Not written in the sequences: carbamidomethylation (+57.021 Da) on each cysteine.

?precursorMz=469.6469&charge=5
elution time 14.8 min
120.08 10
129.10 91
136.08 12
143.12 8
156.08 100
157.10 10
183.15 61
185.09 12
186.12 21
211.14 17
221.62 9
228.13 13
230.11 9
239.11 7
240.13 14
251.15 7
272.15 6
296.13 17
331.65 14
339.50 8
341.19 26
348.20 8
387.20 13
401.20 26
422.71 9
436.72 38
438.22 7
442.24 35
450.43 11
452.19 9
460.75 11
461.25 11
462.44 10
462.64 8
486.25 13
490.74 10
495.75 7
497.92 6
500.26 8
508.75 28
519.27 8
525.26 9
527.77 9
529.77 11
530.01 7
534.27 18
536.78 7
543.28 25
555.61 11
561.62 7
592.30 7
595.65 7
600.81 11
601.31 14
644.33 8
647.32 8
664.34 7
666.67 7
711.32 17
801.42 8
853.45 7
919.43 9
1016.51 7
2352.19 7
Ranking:
1) PIHTSAGHAVTQKPSSTTTTGKH [99%]
PTMs: none
Theoretical neutral mass: 2343.1931 Da
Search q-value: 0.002
Observed mass: 2343.198 Da
Termini: one end was not made by the enzyme
Order not shown by the fragments: P1-I2, T4-G7, S15-T17, G21-K22
Fragment ions: 156.08 is y1 | 157.10 is PS-CO internal | 183.15 is a2 | 185.09 is PS internal | 186.12 is GK internal | 211.14 is b2 | 221.62 is y4^2 | 230.11 is TQ internal | 239.11 is HT internal | 251.15 is IH internal | 272.15 is y5^2 | 339.50 is y10^3 | 341.19 is y3 | 348.20 is b3 | 401.20 is b8^2 | 436.72 is b9^2 | 442.24 is y4 | 486.25 is b10^2 | 508.75 is y10^2 | 527.77 is b11-H2O^2 | 536.78 is b11^2 | 543.28 is y5 | 600.81 is b12^2 | 601.31 is b18^3 | 644.33 is y6 | 664.34 is b7 | 919.43 is y9 | 1016.51 is y10

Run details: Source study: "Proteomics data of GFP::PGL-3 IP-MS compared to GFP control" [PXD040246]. Sample: Caenorhabditis elegans. The sample: material: embryos; treatment: heat stress (26 °C); extract: GFP-Trap immunoprecipitation. The digest was prepared with trypsin. Instrument = Orbitrap Exploris 480; fragmentation = HCD.